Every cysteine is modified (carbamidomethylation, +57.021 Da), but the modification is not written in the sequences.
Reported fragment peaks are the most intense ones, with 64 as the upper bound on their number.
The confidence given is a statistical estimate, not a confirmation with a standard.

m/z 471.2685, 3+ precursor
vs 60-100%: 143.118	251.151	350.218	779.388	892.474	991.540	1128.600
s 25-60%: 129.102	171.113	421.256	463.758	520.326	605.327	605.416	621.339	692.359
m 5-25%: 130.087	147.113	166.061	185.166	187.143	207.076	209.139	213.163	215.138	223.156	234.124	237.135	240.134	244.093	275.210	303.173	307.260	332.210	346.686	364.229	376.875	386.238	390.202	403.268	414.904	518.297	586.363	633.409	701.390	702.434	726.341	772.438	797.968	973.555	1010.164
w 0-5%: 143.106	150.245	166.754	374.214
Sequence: AVLHVLSSSDQKK
ID confidence: near certain, 99%
Modifications: none; Chemical formula: C61H106N18O20; Monoisotopic mass: 1410.7831 Da; Precursor mass error: +0.4 ppm; Intensity explained: 81%; Bond coverage: 11 of 12; Taxon: Trichoplusia ni; Neutral mass: 1410.784 Da; Residues the ladder does not order: A1-V2
What each peak is: y1-H2O 129.102, y1-NH3 130.087, a2 143.118, y1 147.113, b2 171.113, int HV-CO 209.139, int LH-CO 223.156, int HV 237.135, int DQ 244.093, int LH 251.151, y2 275.210, y6++ 346.686, int VLH 350.218, y10+++ 376.875, y3-NH3 386.238, y7++ 390.202, y3 403.268, b4 421.256, y4 518.297, b5 520.326, y5 605.327, a6 605.416, b6 633.409, y6 692.359, b7-H2O 702.434, y7 779.388, y8 892.474, y9 991.540, y10 1128.600

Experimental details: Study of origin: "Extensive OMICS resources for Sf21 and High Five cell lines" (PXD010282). Species listed for the study: Spodoptera frugiperda and Trichoplusia ni. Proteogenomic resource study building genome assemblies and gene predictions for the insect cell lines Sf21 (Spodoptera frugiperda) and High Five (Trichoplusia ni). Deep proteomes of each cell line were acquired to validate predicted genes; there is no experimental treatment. Sample details: strain: High Five; material: cells; extract: tryptic peptides, high pH reversed-phase prefractionated; method: MaxQuant Andromeda peak list, HCD FTMS. Digestion was done with trypsin. These are deconvoluted peaks, so an ion of higher charge, the precursor included, can appear at its 1+ m/z.